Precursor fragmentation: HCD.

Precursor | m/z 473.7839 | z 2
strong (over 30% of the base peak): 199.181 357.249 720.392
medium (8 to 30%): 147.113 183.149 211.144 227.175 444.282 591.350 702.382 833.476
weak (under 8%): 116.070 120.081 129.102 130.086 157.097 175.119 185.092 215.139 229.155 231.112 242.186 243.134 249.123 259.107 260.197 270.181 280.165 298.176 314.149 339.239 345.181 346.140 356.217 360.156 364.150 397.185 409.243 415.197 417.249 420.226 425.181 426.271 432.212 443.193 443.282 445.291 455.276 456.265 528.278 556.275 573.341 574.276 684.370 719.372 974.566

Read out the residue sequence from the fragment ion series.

With m/z 473.7839 and charge 2+, the precursor has a neutral mass of 945.553 Da.

For the y series, read from the C-terminus and start from water plus a proton (19.018):
y1 147.113: +128.095 = K
y2 260.197: +113.084 = L/I
y3 357.249: +97.052 = P
y4 444.282: +87.033 = S
y5 591.350: +147.068 = F
y6 720.392: +129.042 = E
y7 833.476: +113.084 = L/I
Intact peptide (MH+) less the final y ion: 113.08 = L/I

Here is the b series, read from the N-terminus and starting from a proton (1.007):
b2 227.175: +226.168 = tentatively L/I + L/I
b3 356.217: +129.042 = E

Peptide match LLEFSPLK; calc. mass 945.554 Da. The steps do not tell L from I, so the letters chosen there are not shown by the ladders.

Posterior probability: 99%
Fragment annotation: 147.113 is y1, 260.197 is y2, 357.249 is y3, 444.282 is y4, 591.350 is y5, 720.392 is y6, 833.476 is y7, 227.175 is b2, 356.217 is b3, 129.102 is y1-H2O, 130.086 is y1-NH3, 242.186 is y2-H2O, 339.239 is y3-H2O, 426.271 is y4-H2O, 573.341 is y5-H2O, 702.382 is y6-H2O, 199.181 is a2, 157.097 is SP-CO internal, 183.149 is PL-CO internal, 185.092 is SP internal, 211.144 is PL internal, 215.139 is LE-CO internal, 243.134 is LE internal, 280.165 is SPL-H2O internal, 298.176 is SPL internal, 346.140 is EFS-H2O internal, 364.150 is EFS internal, 120.081 is imm(F)